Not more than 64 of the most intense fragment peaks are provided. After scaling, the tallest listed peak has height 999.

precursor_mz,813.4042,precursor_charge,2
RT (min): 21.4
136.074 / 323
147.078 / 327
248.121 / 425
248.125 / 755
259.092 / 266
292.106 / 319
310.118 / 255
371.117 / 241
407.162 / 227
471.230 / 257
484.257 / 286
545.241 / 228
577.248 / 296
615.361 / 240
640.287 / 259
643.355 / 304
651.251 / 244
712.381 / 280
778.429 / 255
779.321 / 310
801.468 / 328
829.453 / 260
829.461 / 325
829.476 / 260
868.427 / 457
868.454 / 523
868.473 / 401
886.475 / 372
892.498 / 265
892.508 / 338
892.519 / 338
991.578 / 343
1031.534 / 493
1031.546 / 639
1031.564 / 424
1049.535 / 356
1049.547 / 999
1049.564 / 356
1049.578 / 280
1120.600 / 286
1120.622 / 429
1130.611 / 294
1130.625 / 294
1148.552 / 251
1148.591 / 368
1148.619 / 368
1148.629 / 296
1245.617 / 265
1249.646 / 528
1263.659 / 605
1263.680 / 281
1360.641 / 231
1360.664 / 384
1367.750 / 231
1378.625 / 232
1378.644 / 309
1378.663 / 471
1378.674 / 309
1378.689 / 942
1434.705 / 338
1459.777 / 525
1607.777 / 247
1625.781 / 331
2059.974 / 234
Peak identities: y1 (147.078) | y2 (248.125) | y5 (577.248) | b5 (643.355) | b7 (829.453) | b8 (886.475) | b9 (1049.547) | b10 (1148.619) | b11 (1263.659) | b12 (1378.663) | y7-H2O (779.321) | b6-H2O (712.381) | b8-H2O (868.473) | b9-H2O (1031.534) | b10-H2O (1130.611) | b11-H2O (1245.617) | b12-H2O (1360.664) | a5 (615.361) | a7 (801.468) | a10 (1120.622) | precursor (1625.781) | Y immonium (136.074)
Call: EPRFISVGYVDDTQ
Match confidence: 99%
Alternative assignments: none
Formula: C72H108N18O25
Calculated mass: 1624.7733 Da
Error: +12.6 ppm
Matched intensity: 39%

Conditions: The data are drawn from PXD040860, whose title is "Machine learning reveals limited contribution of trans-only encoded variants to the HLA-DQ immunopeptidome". Derived from Homo sapiens. HLA-DQ affinity purification with SPVL3 antibody from cell pellets, acid elution, offline C18 RP-HPLC fractionation at pH 2 (2-min fractions), with iRT peptides added; nanoLC C18 gradient, TripleTOF 5600, positive mode IDA with CID. Sample details: run type: fraction series; strain: IHW09061; material: HLA-homozygous B lymphoblastoid cells; medium: RPMI with 15% fetal bovine serum and sodium pyruvate; extract: HLA-DQ-bound peptides (SPVL3 antibody affinity eluate); fraction: RP-HPLC fraction 21. Digestion protocol: none (no protease). Acquired on TripleTOF 5600.